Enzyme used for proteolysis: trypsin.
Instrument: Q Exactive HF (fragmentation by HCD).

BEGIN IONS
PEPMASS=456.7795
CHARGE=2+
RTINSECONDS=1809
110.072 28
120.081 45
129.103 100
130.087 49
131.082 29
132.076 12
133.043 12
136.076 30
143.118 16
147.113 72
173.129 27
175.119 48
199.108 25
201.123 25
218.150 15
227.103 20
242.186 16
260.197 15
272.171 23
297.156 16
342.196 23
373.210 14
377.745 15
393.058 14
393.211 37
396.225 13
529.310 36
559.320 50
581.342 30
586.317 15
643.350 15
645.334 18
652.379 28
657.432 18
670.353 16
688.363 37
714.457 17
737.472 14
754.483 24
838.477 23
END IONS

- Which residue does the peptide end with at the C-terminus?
  Lysine (K)

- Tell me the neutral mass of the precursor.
  Applying (m/z − 1.00728) × 2 yields 911.544 Da.

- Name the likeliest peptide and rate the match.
  [Carbamidomethyl]-TPAQVVLK
Confidence: good

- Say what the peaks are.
  147.113 (y1), 260.197 (y2), 657.432 (y6), 754.483 (y7), 377.745 (y7^2), 129.103 (y1-H2O), 130.087 (y1-NH3), 242.186 (y2-H2O), 131.082 (a1), 297.156 (internal PAQ), 396.225 (internal PAQV)

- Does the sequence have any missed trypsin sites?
  None present.

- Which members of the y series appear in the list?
  y1, y2, y6 and y7.

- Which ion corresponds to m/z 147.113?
  The m/z 147.113 peak is y1, meaning the last residue (K), charge 1+.

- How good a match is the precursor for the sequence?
  The m/z should be 456.7793 in theory, so the error is +0.5 ppm.